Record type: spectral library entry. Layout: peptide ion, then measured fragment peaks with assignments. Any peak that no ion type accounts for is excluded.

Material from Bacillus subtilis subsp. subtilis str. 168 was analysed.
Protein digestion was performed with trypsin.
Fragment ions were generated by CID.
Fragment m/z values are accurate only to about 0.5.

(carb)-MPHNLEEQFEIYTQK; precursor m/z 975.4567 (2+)
376.3 | 1 (y(3))
539.3 | 3 (y(4))
540.4 | 1 (y(4) M+1)
652.4 | 3 (y(5))
840.2 | 19 (y(13) 2+)
879.7 | 13 (y(14)-H2O 2+)
888.7 | 100 (y(14) 2+)
894.4 | 1 (b(7))
1185.7 | 2 (y(9))
1314.8 | 4 (y(10))
1315.7 | 4 (y(10) M+1)
1427.9 | 2 (y(11))
1541.8 | 4 (y(12))
1542.8 | 4 (y(12) M+1)
Assignment confidence: probable